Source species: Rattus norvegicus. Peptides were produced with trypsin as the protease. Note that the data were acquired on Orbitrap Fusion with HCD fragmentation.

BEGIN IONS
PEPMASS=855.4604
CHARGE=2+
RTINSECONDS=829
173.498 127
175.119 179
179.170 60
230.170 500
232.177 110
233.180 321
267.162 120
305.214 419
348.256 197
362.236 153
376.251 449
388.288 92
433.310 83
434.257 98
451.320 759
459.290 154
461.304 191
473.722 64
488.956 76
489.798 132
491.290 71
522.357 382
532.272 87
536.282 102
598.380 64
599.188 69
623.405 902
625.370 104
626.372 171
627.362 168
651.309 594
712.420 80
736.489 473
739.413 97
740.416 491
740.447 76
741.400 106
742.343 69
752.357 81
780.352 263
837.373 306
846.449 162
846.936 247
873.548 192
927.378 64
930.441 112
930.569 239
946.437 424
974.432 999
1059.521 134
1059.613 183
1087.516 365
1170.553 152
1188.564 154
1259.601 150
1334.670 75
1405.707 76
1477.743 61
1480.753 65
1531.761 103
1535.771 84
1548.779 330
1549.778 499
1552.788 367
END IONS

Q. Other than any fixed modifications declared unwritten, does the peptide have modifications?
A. Yes. Mods: a TMTpro tag on the N-terminus, carbamidomethylation on C2 and a TMTpro tag on K10.

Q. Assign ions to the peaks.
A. 451.320 y1+ | 522.357 y2+ | 623.405 y3+ | 736.489 y4+ | 873.548 y5+ | 930.569 y6+ | 1059.613 y7+ | 1334.670 y9+ | 376.251 b1+ | 536.282 b2+ | 651.309 b3+ | 780.352 b4+ | 837.373 b5+ | 974.432 b6+ | 1087.516 b7+ | 1188.564 b8+ | 1259.601 b9+ | 433.310 y1-H2O+ | 1170.553 b8-H2O+ | 348.256 a1+ | 752.357 a4+ | 946.437 a6+ | 1059.521 a7+ | 846.449 precursor-H2O++ | 305.214 cleaved tag

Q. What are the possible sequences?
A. [+304.2071]-AC[+57.0215]DEGHITAK[+304.2071]
Certainty: 99%

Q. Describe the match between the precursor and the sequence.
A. A theoretical m/z of 855.4605 puts the error at -0.1 ppm.

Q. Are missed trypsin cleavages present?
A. No site was missed.

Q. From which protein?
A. Isovaleryl-CoA dehydrogenase, mitochondrial (Ivd, P12007), residues 347 to 356.

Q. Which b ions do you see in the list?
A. b1, b2, b3, b4, b5, b6, b7, b8 and b9.